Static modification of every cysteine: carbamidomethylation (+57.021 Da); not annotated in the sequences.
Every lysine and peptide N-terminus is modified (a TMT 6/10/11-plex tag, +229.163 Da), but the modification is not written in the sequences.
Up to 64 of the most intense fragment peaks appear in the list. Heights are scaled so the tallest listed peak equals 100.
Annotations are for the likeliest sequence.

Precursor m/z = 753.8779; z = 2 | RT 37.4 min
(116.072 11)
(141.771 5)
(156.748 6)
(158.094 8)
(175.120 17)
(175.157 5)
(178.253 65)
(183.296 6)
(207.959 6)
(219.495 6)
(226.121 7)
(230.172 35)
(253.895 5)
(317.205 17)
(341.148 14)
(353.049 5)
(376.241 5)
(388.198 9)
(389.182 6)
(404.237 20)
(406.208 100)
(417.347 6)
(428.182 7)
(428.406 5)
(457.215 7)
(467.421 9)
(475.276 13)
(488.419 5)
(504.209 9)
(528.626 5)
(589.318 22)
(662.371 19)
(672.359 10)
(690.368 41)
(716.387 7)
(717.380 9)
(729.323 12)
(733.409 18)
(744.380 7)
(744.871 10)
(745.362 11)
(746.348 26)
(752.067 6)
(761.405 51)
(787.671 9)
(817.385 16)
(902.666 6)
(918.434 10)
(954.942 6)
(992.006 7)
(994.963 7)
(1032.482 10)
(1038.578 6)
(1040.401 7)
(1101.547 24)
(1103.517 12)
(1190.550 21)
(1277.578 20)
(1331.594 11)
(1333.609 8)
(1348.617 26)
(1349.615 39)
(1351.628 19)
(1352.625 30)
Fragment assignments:
mz,ion
175.120,y1
406.208,y4
746.348,y7
817.385,y8
918.434,y9
1032.482,y10
1103.517,y11
1190.550,y12
317.205,b1
404.237,b2
475.276,b3
589.318,b4
690.368,b5
761.405,b6
1101.547,b9
158.094,y1-NH3
388.198,y4-H2O
389.182,y4-NH3
504.209,y5-NH3
729.323,y7-NH3
672.359,b5-H2O
744.380,b6-NH3
376.241,a2
662.371,a5
733.409,a6
744.871,precursor-H2O^2
745.362,precursor-NH3^2
226.121,internal PQ
341.148,internal PQD
428.182,internal PQDS
230.172,cleaved tag
Sequence: SSANTAPQDSGSR - 99%
Mods: only the fixed ones
Formula: C56[13C]4H100N19[15N]O25
Monoisotopic mass: 1505.7273 Da
Mass error: +9.2 ppm
Explained intensity: 61%
Bond coverage: 8 of 12
Protein match: DUF4349 domain-containing protein (Dhaf_2837, B8FXE2)
Location: 126-138
Species: Desulfitobacterium hafniense
Observed mass: 1505.741 Da
Termini: one end was not made by the enzyme
Residues whose order the peaks leave open: P7-D9, S10-S12

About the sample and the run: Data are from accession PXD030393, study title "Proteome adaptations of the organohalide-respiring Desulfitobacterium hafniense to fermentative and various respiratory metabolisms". Sample organism: Desulfitobacterium hafniense DCB-2. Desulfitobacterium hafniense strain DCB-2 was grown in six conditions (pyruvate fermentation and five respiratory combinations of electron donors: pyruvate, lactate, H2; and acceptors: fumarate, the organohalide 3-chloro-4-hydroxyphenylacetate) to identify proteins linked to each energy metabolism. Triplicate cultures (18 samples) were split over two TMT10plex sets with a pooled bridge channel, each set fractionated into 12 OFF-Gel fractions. Experimental condition: strain: DCB-2; material: cells; extract: OFF-Gel peptide fraction; fraction: 05. The digest was prepared with trypsin. Fragmentation by HCD; spectra measured on Orbitrap Fusion Lumos.